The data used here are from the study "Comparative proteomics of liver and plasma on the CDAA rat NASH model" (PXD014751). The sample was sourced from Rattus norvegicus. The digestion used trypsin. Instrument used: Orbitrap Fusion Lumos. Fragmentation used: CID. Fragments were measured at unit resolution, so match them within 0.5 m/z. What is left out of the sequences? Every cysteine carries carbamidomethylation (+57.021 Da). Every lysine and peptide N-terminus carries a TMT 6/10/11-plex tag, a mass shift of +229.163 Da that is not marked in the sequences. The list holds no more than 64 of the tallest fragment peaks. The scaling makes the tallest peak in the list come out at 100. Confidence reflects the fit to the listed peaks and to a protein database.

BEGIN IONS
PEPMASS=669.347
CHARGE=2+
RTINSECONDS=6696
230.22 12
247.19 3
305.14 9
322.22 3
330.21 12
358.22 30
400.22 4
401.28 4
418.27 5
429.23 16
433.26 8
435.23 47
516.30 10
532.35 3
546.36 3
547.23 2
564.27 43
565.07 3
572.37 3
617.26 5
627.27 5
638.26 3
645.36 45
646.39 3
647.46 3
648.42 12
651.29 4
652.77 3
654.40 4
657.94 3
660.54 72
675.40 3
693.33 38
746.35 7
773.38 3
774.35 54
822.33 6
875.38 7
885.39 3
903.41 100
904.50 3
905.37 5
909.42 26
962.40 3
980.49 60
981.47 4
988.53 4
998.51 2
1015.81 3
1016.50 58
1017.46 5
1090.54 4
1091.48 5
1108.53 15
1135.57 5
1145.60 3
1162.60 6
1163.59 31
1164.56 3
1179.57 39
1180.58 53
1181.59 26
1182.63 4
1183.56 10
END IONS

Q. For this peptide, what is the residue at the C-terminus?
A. Arginine, R.

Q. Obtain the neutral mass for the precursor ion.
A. 1336.679 Da [(m/z − 1.00728) × 2].

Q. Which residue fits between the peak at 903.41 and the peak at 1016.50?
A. The interval measures 113.09 and matches leucine or isoleucine (L/I), residue mass 113.08.

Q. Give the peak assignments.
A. y2 +FR = 322.22, y3 +L = 435.23, y4 +E = 564.27, y5 +E = 693.33, y6 +E = 822.33, y7 +S = 909.42, y8 +A = 980.49, b1 +Q = 358.22, b2 +A = 429.23, b3 +S = 516.30, b4 +E = 645.36, b5 +E = 774.35, b6 +E = 903.41, b7 +L = 1016.50, b8 +F = 1163.59, y2-NH3 = 305.14, y3-NH3 = 418.27, y4-H2O = 546.36, y5-H2O = 675.40, y8-H2O = 962.40, b4-H2O = 627.27, b6-H2O = 885.39, b7-H2O = 998.51, b8-H2O = 1145.60, a1 = 330.21, a5 = 746.35, a6 = 875.38, a7 = 988.53, a8 = 1135.57, precursor-H2O(2+) = 660.54, b4 M+1 = 646.39, b6 M+1 = 904.50, y8 M+1 = 981.47, b7 M+1 = 1017.46, b8 M+1 = 1164.56

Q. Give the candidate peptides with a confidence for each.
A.
1. QASEEELFR (99%)

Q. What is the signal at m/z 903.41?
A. m/z 903.41: b6, the first 6 residues (QASEEE), charge 1+.

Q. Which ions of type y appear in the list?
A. y2, y3, y4, y5, y6, y7 and y8.

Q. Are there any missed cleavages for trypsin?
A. The peptide contains none.

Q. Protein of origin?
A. Probable imidazolonepropionase (Amdhd1, D4AAV1), residues 213 to 221; it is shared, with other genes numbering 1.